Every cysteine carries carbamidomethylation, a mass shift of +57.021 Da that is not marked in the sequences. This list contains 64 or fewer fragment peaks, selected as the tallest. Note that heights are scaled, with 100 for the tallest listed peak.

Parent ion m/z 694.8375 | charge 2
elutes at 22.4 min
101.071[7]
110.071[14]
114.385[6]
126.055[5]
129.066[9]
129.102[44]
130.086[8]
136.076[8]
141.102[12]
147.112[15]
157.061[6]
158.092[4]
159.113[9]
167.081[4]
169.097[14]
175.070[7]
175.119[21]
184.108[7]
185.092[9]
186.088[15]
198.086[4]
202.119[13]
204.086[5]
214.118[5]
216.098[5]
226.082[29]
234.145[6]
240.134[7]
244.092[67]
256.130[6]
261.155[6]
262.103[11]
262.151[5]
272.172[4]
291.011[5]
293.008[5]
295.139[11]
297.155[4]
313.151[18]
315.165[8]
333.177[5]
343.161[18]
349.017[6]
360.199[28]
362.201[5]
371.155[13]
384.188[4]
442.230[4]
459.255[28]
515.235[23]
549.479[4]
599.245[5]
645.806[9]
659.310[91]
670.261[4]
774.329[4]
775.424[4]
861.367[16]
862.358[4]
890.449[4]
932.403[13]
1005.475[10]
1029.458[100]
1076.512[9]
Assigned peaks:
mz,ion
147.112,y_1 +K
261.155,y_2 +N
362.201,y_3 +T
459.255,y_4 +P
775.424,y_7 +STK
890.449,y_8 +D
1005.475,y_9 +D
1076.512,y_10 +A
185.092,b_2 +(fo)-VG
313.151,b_3 +Q
384.188,b_4 +A
129.102,y_1-H2O
130.086,y_1-NH3
442.230,y_4-NH3
167.081,b_2-H2O
295.139,b_3-H2O
101.071,imm Q
Possible identities:
#1 (fo)-VGQADDSTKPTNK, 85%
Modified residues: formylation on the N-terminus
Theoretical neutral mass: 1387.6579 Da
Precursor mass error: +1.8 ppm
Intensity explained: 22%
Bonds covered: 9 of 12
From protein: Nuclear pore complex protein Nup214 (NUP214, P35658)
Protein positions: 1339-1351

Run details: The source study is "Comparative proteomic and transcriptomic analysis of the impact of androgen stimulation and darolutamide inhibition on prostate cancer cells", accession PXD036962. Sample: Homo sapiens. The sample: strain: VCaP; material: prostate cancer cell line. Proteolysis was carried out with trypsin. Acquisition: HCD on Q Exactive Plus.